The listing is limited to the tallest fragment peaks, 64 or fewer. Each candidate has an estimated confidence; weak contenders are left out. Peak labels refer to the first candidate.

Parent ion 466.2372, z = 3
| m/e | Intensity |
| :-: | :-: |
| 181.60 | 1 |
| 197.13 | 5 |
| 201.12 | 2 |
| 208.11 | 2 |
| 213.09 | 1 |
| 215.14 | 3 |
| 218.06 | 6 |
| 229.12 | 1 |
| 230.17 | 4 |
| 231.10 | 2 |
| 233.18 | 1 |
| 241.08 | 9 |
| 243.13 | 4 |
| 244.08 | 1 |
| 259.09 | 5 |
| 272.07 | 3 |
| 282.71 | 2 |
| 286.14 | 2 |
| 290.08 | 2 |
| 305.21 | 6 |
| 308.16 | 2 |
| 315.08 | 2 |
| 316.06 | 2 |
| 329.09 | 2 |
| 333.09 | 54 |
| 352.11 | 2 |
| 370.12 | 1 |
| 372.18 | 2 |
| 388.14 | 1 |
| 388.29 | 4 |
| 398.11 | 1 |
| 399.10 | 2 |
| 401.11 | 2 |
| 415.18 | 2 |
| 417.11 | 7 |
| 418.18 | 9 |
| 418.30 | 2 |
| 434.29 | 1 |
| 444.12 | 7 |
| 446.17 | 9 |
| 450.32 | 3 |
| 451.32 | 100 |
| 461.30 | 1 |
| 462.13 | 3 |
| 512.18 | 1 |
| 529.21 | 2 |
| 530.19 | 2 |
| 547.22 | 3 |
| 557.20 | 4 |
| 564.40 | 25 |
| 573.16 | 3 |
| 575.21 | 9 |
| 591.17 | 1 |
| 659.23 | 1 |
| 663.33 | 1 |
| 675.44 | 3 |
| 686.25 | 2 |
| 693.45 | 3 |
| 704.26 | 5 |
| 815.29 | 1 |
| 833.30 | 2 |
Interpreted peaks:
201.12: int DL-CO
215.14: int LE-CO
218.06: b2
229.12: int DL
231.10: int EE-CO
241.08: int EE-H2O
243.13: int LE
259.09: int EE
282.71: y2²⁺
286.14: int GDL
305.21: intact tag
315.08: b3-H2O
333.09: b3
370.12: int EEE-H2O
372.18: int LEE
388.14: int EEE
415.18: int GDLE
418.18: a4
434.29: y1-NH3
446.17: b4
451.32: y1
547.22: a5
557.20: b5-H2O
564.40: y2
575.21: b5
675.44: y3-H2O
686.25: b6-H2O
693.45: y3
704.26: b6
815.29: b7-H2O
833.30: b7
Top hit: C[Carbamidomethyl]GDLEEELK[TMTpro] (confidence 0.99)
PTMs: carbamidomethylation on C1 and a TMTpro tag on K9
Calculated monoisotopic mass: 1395.6876 Da
Bond coverage: 7 of 8
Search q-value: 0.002
Order not fixed by the main ion series: C1-G2

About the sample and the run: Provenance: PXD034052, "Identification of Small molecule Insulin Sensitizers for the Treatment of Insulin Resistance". The specimen is from Mus musculus. The study develops a luminescence-based high-throughput assay for GLUT4 translocation and identifies a small-molecule insulin sensitizer that acts through Unc119 proteins, independently of PPAR. Proteomics samples were TMTpro 16-plex labelled, pooled and fractionated, so each run holds a mix of conditions. Conditions of this sample: multiplex: pooled TMTpro-16plex channels of mixed experimental conditions. The protein sample was treated with trypsin for digestion. Tandem mass spectra were obtained on Orbitrap Eclipse by means of HCD fragmentation.